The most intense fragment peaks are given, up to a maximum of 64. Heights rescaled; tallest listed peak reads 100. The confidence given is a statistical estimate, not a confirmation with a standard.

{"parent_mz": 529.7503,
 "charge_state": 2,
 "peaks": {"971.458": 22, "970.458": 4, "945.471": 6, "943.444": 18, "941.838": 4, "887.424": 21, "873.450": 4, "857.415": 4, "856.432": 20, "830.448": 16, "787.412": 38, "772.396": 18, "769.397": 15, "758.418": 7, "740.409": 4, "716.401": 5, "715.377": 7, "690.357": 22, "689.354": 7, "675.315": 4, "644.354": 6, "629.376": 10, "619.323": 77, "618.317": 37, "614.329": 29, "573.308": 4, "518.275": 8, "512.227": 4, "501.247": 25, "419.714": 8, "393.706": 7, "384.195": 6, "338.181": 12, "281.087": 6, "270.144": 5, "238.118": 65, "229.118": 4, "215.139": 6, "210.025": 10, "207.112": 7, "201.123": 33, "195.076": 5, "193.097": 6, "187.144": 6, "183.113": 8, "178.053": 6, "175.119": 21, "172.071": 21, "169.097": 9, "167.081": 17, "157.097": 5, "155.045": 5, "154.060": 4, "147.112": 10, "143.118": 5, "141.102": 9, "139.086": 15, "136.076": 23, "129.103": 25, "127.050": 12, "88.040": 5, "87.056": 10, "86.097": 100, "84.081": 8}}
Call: GNDGTLYYR
Est. probability: 99%
Modifications: none
Elemental formula: C46H67N13O16
Mass error: +3.0 ppm
Matched intensity: 32%
Bonds covered: 7 of 8
Neutral mass: 1057.486 Da
Annotated peaks: 86.097 (L/I immonium), 87.056 (N immonium), 88.040 (D immonium), 136.076 (Y immonium), 154.060 (b2-H2O+), 155.045 (b2-NH3+), 172.071 (b2+), 175.119 (y1+), 338.181 (y2+), 501.247 (y3+), 614.329 (y4+), 715.377 (y5+), 772.396 (y6+), 887.424 (y7+)

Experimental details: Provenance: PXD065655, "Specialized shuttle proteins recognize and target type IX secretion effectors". Species of origin: Flavobacterium johnsoniae. Recorded for this sample: strain: CJ1827 (streptomycin-resistant derivative of ATCC 17061); material: cell lysate; medium: Casitone Yeast Extract (CYE); extract: anti-GFP co-immunoprecipitation after DSSO cross-linking. Digestion enzyme: trypsin. Tandem mass spectra were obtained on Q Exactive Plus. Multiply charged fragments may be listed at their singly charged m/z, since the data were charge-deconvoluted.